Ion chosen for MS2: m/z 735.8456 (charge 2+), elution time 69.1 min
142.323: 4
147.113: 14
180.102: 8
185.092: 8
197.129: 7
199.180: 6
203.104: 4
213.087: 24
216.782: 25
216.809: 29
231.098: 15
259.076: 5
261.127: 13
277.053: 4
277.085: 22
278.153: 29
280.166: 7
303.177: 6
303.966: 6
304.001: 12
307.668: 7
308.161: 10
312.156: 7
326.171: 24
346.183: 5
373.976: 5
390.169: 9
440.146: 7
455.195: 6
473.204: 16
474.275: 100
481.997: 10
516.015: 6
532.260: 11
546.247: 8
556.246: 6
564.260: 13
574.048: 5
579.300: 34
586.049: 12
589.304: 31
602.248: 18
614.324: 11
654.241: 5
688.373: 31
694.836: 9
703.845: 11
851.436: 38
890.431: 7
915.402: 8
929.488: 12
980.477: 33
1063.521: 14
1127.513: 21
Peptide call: ETIM[+15.9949]EYVDPVMK (very high)
Formula: C64H103N13O22S2 | Theoretical neutral mass: 1469.6782 Da | Precursor mass error: -1.1 ppm | Explained intensity: 65% | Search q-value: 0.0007 | Source protein: Rod outer segment membrane protein 1a isoform X1 (rom1a, A0AC58JI60) | Position in protein: 314-325 | Taxon: Danio rerio
Annotation:
142.323: 4 (unassigned)
147.113: 14 (y1)
180.102: 8 (unassigned)
185.092: 8 (unassigned)
197.129: 7 (int(PV))
199.180: 6 (unassigned)
203.104: 4 (a2)
213.087: 24 (b2-H2O)
216.782: 25 (unassigned)
216.809: 29 (unassigned)
231.098: 15 (b2)
259.076: 5 (int(M[+15.9949]E-H2O))
261.127: 13 (y2-NH3)
277.053: 4 (unassigned)
277.085: 22 (int(M[+15.9949]E))
278.153: 29 (y2)
280.166: 7 (unassigned)
303.177: 6 (unassigned)
303.966: 6 (unassigned)
304.001: 12 (unassigned)
307.668: 7 (unassigned)
308.161: 10 (unassigned)
312.156: 7 (int(VDP))
326.171: 24 (b3-H2O)
346.183: 5 (unassigned)
373.976: 5 (unassigned)
390.169: 9 (int(IM[+15.9949]E))
440.146: 7 (int(M[+15.9949]EY))
455.195: 6 (unassigned)
473.204: 16 (b4-H2O)
474.275: 100 (y4)
481.997: 10 (unassigned)
516.015: 6 (unassigned)
532.260: 11 (y9-CH4SO^2)
546.247: 8 (unassigned)
556.246: 6 (unassigned)
564.260: 13 (y9^2)
574.048: 5 (unassigned)
579.300: 34 (unassigned)
586.049: 12 (unassigned)
589.304: 31 (y5)
602.248: 18 (b5-H2O)
614.324: 11 (unassigned)
654.241: 5 (unassigned)
688.373: 31 (y6)
694.836: 9 (unassigned)
703.845: 11 (parent-CH4SO^2)
851.436: 38 (y7)
890.431: 7 (unassigned)
915.402: 8 (unassigned)
929.488: 12 (unassigned)
980.477: 33 (y8)
1063.521: 14 (y9-CH4SO)
1127.513: 21 (y9)

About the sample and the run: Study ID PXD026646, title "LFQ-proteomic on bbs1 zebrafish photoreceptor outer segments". The specimen is from Danio rerio. Sample details: material: photoreceptor outer segments (retina); genotype: wild type sibling; time: adult, 5 months; extract: sucrose gradient enriched outer segments. Cleavage enzyme: trypsin. Acquisition details: instrument Q Exactive HF, fragmentation HCD.